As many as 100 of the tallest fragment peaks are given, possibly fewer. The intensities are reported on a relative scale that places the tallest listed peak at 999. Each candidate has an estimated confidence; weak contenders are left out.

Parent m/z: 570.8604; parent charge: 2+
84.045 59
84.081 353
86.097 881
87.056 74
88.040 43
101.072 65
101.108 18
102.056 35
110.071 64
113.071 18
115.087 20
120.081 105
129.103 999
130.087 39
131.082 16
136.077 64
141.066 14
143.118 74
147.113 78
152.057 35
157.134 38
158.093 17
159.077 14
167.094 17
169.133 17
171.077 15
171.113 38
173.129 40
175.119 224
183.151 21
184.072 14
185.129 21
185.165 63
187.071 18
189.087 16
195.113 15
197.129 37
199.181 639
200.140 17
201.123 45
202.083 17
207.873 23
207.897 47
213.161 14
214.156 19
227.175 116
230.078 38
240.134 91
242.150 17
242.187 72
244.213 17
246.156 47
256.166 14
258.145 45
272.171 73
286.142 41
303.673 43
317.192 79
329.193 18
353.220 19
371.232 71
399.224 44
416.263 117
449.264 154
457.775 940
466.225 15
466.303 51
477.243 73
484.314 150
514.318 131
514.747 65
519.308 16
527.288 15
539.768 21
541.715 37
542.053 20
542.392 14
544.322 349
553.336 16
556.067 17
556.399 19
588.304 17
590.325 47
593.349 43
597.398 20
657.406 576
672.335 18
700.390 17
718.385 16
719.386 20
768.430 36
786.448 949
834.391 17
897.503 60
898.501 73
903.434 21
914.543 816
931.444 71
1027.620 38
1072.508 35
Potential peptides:
1. LIKEIQVAAR (99%)
Cleavages seen: 9 of 9
Neutral mass: 1139.706 Da
Residues the ladder does not order: none
Matched peaks: [(175.119, "y1"), (246.156, "y2"), (317.192, "y3"), (416.263, "y4"), (544.322, "y5"), (657.406, "y6"), (786.448, "y7"), (914.543, "y8"), (457.775, "y8(2+)"), (1027.620, "y9"), (514.318, "y9(2+)"), (227.175, "b2"), (484.314, "b4"), (597.398, "b5"), (158.093, "y1-NH3"), (768.430, "y7-H2O"), (449.264, "y8-NH3(2+)"), (466.303, "b4-H2O"), (199.181, "a2"), (143.118, "int VA-CO"), (171.113, "int VA"), (214.156, "int IQ-CO"), (240.134, "int KE-H2O"), (242.150, "int IQ"), (242.187, "int IK"), (258.145, "int KE"), (353.220, "int IKE-H2O"), (371.232, "int IKE"), (84.045, "E-H2O immonium"), (84.081, "K-NH3 immonium"), (86.097, "L/I immonium"), (101.072, "Q immonium"), (101.108, "K immonium"), (102.056, "E immonium")]

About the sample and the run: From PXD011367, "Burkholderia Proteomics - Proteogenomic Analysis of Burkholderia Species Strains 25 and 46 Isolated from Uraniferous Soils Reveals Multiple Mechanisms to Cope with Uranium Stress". The sample material stems from Burkholderia sp. H5.7(2011). Sample details: strain: SRS-46; genome: SAMN08567954; material: cells; treatment: uranyl nitrate; dose: 1000 µM uranium; time: 1 day; medium: 4 M medium with 0.04% yeast extract. Proteins were proteolysed with trypsin. Acquisition instrument: Q Exactive.